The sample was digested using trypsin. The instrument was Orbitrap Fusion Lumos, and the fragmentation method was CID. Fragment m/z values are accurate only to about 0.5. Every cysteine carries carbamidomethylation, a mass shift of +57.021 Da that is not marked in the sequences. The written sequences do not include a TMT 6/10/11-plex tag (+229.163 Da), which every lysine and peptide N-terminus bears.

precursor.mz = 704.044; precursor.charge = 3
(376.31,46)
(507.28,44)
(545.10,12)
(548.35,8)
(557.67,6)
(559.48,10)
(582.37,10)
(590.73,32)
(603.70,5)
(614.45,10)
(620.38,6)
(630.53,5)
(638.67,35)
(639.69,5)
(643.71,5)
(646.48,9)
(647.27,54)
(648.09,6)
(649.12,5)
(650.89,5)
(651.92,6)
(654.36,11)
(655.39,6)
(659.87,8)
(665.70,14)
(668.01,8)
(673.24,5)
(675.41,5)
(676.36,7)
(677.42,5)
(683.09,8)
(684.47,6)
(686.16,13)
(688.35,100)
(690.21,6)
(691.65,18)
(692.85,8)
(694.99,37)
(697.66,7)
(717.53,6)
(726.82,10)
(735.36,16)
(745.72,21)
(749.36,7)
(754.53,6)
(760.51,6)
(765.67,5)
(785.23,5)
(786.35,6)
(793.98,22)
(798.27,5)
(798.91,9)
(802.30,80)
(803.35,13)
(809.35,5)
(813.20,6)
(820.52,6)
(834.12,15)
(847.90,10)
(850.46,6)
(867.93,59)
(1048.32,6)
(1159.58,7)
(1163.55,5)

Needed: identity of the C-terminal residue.
That is lysine (K).

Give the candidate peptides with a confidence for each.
{"CDTLTEVDLVDLMK": "confident"}

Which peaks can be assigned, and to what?
  688.35 b10^2+
  802.30 b12^2+
  867.93 b13^2+
  376.31 y1
  507.28 y2
  638.67 b9^2+
  745.72 b11^2+
  735.36 y4
  582.37 b8^2+
  620.38 y3
  820.52 b5
  1163.55 b8

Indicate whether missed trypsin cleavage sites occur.
Zero missed sites.

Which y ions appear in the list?
y1, y2, y3 and y4.